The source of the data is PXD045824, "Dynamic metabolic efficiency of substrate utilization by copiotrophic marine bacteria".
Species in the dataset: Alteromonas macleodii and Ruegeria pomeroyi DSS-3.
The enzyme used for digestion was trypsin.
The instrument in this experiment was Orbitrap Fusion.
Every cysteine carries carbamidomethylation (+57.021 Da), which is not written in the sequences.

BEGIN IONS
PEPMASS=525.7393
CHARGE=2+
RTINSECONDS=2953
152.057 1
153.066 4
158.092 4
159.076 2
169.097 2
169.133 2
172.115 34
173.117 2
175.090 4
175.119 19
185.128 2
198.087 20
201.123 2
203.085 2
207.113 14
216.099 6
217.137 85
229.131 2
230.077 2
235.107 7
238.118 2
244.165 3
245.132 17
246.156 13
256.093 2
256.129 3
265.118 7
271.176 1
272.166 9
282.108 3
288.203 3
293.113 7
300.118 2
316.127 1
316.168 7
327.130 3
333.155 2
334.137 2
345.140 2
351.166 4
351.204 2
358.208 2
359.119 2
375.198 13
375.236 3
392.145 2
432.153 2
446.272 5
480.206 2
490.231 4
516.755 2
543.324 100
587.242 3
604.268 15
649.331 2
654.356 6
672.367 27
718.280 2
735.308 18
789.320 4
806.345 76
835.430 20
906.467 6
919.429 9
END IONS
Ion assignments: 175.119 y1 | 246.156 y2 | 375.198 y3 | 604.268 y5 | 735.308 y6 | 806.345 y7 | 919.429 y8 | 245.132 b2 | 316.168 b3 | 158.092 y1-NH3 | 229.131 y2-NH3 | 587.242 y5-NH3 | 718.280 y6-NH3 | 789.320 y7-NH3 | 217.137 a2 | 175.090 AM-CO internal | 185.128 IA internal | 203.085 AM internal | 230.077 ND internal | 359.119 NDE internal | 432.153 AMND internal
Best candidate: MIAMNDEAR (prob. 0.99)
Monoisotopic mass: 1049.4634 Da; Mass error: +0.6 ppm; Bonds covered: 7 of 8; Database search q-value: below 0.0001; Observed mass: 1049.464 Da; Order not fixed by the main ion series: N5-D6
Probably mixed in: GSAYEPASIR, 2+, precursor 525.76. Ions: 216.099 b3 | 288.203 y2 | 375.236 y3 | 446.272 y4 | 543.324 y5 | 672.367 y6 | 835.430 y7 | 906.467 y8